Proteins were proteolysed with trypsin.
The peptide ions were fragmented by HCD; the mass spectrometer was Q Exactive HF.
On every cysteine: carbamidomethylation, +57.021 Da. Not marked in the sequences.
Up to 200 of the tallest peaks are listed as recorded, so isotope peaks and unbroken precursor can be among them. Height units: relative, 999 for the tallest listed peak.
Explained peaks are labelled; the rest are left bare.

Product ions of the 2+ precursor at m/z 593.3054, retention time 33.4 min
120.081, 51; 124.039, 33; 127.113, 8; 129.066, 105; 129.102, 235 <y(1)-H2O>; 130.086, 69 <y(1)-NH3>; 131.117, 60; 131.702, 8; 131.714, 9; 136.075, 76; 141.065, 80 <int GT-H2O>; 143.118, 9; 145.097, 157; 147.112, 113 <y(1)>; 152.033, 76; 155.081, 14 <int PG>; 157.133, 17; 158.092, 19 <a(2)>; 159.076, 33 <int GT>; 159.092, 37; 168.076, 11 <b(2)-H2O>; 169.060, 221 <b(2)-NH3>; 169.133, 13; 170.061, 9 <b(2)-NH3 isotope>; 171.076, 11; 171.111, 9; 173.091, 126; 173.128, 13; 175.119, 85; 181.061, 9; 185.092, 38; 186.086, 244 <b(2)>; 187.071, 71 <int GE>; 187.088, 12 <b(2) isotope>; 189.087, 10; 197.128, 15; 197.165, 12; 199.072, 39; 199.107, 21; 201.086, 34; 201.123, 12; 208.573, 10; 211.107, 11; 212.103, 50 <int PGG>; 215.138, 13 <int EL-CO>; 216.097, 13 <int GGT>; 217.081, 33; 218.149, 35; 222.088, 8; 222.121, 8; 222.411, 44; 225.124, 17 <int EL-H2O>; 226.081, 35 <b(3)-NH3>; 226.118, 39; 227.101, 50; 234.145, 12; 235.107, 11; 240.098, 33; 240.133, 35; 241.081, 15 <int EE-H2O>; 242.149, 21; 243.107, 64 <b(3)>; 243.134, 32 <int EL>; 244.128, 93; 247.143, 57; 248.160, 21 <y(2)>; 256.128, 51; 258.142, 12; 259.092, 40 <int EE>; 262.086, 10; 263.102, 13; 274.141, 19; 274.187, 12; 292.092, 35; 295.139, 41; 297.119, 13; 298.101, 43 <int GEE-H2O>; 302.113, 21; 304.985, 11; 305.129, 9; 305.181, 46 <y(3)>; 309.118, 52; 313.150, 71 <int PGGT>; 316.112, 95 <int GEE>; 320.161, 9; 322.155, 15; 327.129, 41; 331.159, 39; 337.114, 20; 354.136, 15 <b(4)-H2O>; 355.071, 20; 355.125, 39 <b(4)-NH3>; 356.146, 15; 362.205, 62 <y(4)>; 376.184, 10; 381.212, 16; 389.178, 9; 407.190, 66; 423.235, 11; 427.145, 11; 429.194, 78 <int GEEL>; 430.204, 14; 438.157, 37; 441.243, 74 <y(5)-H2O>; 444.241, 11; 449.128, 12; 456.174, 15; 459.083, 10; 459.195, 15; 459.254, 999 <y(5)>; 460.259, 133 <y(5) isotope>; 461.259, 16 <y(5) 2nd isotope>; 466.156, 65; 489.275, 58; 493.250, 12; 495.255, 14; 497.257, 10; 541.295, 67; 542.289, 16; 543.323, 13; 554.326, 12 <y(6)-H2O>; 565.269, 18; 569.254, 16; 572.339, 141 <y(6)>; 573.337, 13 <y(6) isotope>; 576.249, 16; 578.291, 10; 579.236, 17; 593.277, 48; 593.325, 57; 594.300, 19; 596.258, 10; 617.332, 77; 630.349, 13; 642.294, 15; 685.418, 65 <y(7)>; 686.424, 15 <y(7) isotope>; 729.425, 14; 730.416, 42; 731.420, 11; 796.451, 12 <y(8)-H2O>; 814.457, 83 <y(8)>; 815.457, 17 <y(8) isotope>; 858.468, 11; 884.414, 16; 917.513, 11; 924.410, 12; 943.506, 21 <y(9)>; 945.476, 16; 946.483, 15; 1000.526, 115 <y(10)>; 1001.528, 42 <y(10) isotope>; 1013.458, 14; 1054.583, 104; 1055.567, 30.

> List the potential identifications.
  GQGEELIPGGTK (99%)

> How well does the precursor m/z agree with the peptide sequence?
The theoretical value, m/z 593.3091, yields a relative error of -6.3 ppm.

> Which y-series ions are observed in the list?
y1, y2, y3, y4, y5, y6, y7, y8, y9 and y10.